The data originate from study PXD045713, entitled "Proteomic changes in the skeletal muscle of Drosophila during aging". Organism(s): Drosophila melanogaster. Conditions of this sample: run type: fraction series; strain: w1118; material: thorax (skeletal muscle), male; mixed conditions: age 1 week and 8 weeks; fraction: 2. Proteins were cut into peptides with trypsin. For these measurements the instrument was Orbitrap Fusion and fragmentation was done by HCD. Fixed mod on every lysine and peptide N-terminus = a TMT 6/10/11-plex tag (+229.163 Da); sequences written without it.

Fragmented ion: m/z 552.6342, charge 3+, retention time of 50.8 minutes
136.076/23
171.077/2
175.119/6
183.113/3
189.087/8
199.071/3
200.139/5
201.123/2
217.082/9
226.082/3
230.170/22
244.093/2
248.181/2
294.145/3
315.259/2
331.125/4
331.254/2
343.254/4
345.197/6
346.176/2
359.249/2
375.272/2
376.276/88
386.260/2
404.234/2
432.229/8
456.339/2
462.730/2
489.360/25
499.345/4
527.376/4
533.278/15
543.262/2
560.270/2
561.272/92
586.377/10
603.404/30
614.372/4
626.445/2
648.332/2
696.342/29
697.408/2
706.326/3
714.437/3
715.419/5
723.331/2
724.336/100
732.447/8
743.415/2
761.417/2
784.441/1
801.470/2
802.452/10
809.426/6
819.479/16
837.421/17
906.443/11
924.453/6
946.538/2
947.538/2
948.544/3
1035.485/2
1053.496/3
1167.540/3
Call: DSEYISENIK
Confidence: firm
Modifications: only the fixed ones | Formula: C67[13C]8H120N14[15N]2O25 | Error: -0.7 ppm | Intensity explained: 89% | Bonds covered: 9 of 9 | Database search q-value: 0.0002 | Organism: Drosophila melanogaster | Residues whose order the peaks leave open: none
Peak annotations:
  376.28 y1
  489.36 y2
  603.40 y3
  732.45 y4
  819.48 y5
  345.20 b1
  432.23 b2
  561.27 b3
  724.34 b4
  837.42 b5
  924.45 b6
  1053.50 b7
  1167.54 b8
  359.25 y1-17
  586.38 y3-17
  714.44 y4-18
  715.42 y4-17
  801.47 y5-18
  802.45 y5-17
  543.26 b3-18
  706.33 b4-18
  906.44 b6-18
  1035.49 b7-18
  404.23 a2
  533.28 a3
  696.34 a4
  809.43 a5
  183.11 internal IS-18
  189.09 internal SE-28
  199.07 internal SE-18
  201.12 internal IS
  217.08 internal SE
  226.08 internal EN-18
  244.09 internal EN
  331.13 internal SEN
  136.08 immonium Y
  230.17 cleaved tag